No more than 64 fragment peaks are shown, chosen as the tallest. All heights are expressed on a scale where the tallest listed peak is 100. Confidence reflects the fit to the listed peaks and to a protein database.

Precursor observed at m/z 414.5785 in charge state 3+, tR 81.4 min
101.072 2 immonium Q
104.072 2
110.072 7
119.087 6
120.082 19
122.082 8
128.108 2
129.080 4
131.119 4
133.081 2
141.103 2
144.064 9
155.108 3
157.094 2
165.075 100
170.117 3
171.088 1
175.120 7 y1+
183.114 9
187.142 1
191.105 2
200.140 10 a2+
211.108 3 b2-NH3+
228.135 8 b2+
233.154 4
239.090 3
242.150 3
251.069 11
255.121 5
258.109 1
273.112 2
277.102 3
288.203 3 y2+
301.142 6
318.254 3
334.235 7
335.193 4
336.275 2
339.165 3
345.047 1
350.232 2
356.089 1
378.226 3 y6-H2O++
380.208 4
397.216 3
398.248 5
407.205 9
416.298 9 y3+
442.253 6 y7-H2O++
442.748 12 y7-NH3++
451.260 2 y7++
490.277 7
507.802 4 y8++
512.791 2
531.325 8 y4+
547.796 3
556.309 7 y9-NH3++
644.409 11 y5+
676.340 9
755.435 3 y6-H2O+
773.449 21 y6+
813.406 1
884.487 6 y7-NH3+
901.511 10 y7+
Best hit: LNLQELDKLR
Match confidence: very strong, 99%
Chemical formula: C54H96N16O17
Monoisotopic mass: 1240.7139 Da
Share of listed intensity explained: 32%
From protein: Uncharacterized protein (GSPATT00010783001, A0CUZ8)
Residues: 823-832
Taxon: Paramecium tetraurelia
Neutral mass: 1240.714 Da
Order not shown by the fragments: L1-N2

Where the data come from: Species of origin: Paramecium tetraurelia. Protease for the digest: trypsin. Tandem mass spectra were obtained on Q Exactive.